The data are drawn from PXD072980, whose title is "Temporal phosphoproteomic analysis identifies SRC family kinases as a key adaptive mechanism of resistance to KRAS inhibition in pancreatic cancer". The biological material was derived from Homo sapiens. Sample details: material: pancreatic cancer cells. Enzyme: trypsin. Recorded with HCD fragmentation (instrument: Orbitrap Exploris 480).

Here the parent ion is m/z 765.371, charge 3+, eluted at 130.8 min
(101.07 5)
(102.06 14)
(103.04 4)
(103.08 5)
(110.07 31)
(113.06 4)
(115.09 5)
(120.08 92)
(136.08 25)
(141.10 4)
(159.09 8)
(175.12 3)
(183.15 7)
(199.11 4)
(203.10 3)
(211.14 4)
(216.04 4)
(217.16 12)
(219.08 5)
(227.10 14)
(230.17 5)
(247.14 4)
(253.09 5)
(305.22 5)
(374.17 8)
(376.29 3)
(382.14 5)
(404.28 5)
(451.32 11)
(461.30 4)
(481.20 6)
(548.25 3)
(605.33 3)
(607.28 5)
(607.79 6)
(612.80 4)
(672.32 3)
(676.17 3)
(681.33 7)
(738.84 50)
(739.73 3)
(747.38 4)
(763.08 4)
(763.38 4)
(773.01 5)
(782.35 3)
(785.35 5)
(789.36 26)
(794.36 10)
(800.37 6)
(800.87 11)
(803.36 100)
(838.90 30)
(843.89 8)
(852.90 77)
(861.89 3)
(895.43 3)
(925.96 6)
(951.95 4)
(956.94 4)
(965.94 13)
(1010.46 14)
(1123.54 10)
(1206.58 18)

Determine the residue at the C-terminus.
Valine (V)

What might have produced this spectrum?
- (+304.21)-Y(+79.97)FSLDLTHDEVPEFVV 0.99

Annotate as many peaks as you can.
m/z 102.06: immonium E
m/z 110.07: immonium H
m/z 120.08: immonium F
m/z 136.08: immonium Y
m/z 199.11: internal PE-CO
m/z 216.04: immonium Y(ph)
m/z 217.16: y2
m/z 227.10: internal PE
m/z 247.14: internal FV
m/z 253.09: internal HD
m/z 305.22: cleaved tag
m/z 374.17: internal PEF
m/z 382.14: internal HDE
m/z 481.20: internal HDEV
m/z 548.25: b1
m/z 672.32: b8-H2O^2
m/z 681.33: b8^2
m/z 738.84: b9^2
m/z 782.35: b3
m/z 794.36: b10-H2O^2
m/z 803.36: b10^2
m/z 843.89: b11-H2O^2
m/z 852.90: b11^2
m/z 895.43: b4
m/z 956.94: b13-H2O^2
m/z 965.94: b13^2
m/z 1010.46: b5
m/z 1123.54: b6
m/z 1206.58: b7-H2O

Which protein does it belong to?
FERM domain-containing protein 6 (FRMD6, Q96NE9), residues 607 to 622.